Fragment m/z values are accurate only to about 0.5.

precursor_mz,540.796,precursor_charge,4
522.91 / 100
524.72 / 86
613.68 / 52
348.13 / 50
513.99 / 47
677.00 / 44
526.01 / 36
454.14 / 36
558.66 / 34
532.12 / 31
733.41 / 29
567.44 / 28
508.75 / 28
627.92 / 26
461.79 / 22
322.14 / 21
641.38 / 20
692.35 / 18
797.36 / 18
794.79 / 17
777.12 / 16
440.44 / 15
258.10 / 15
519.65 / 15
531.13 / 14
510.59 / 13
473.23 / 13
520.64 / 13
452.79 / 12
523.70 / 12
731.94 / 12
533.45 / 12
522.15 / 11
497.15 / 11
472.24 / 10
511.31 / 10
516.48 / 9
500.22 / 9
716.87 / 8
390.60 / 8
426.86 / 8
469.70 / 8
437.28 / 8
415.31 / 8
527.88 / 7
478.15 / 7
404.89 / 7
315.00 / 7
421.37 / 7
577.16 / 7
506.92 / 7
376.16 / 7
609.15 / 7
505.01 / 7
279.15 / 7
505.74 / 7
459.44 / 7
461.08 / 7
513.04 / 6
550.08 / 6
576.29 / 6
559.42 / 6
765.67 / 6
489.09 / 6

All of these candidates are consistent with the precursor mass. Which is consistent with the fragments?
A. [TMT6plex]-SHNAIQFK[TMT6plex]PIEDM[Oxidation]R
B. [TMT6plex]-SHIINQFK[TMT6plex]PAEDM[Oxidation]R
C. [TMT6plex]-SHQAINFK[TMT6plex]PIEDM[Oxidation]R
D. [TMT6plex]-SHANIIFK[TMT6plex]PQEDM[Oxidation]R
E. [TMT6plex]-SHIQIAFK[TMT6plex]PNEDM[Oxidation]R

[TMT6plex]-SHIQIAFK[TMT6plex]PNEDM[Oxidation]R (E). Matched b and y fragment ions: 10 for A, 10 for B, 9 for C, 7 for D and 18 for E.

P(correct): 99%
Explained peaks: y2 = 322.14, y3 = 437.28, y6 = 777.12, y8++ = 641.38, y9++ = 677.00, y10++ = 733.41, y11++ = 797.36, y11+++ = 532.12, b2 = 454.14, b3 = 567.44, b4++ = 348.13, b5++ = 404.89, b6++ = 440.44, b7++ = 513.99, b8++ = 692.35, b12+++ = 613.68